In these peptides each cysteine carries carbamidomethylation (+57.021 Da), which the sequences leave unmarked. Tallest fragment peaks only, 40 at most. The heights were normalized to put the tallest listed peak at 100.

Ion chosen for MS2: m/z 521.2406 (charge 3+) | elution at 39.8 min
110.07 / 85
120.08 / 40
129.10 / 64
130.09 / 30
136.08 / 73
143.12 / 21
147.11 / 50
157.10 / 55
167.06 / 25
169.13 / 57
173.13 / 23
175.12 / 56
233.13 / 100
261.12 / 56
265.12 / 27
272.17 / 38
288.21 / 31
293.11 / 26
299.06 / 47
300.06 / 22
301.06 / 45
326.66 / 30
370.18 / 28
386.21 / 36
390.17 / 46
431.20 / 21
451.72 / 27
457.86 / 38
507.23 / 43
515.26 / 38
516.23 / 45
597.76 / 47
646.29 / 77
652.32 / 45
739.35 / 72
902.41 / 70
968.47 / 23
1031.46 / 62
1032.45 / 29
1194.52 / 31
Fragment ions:
| m/z | ion |
|---|---|
| 175.12 | y1 |
| 272.17 | y2 |
| 386.21 | y3 |
| 515.26 | y4 |
| 652.32 | y5 |
| 326.66 | y5(2+) |
| 739.35 | y6 |
| 370.18 | y6(2+) |
| 902.41 | y7 |
| 451.72 | y7(2+) |
| 1031.46 | y8 |
| 516.23 | y8(2+) |
| 1194.52 | y9 |
| 597.76 | y9(2+) |
| 646.29 | y10(2+) |
| 431.20 | y10(3+) |
| 157.10 | b2 |
| 507.23 | y8-H2O(2+) |
| 129.10 | a2 |
| 233.13 | internal PY-CO |
| 261.12 | internal PY |
| 265.12 | internal YE-CO |
| 293.11 | internal YE |
| 390.17 | internal PYE |
| 110.07 | Imm-H |
| 136.08 | Imm-Y |
Rank 1: VGNPYEYSHENPR [very strong]
Theoretical neutral mass: 1560.6957 Da
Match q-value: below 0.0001
Measured neutral mass: 1560.700 Da
Residues the ladder does not order: V1-G2

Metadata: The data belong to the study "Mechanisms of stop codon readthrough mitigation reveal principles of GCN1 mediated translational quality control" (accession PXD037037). Species in the dataset: Caenorhabditis elegans and Homo sapiens. Peptides were produced with trypsin as the protease. The measurements used Q Exactive HF as the mass spectrometer and HCD for fragmentation.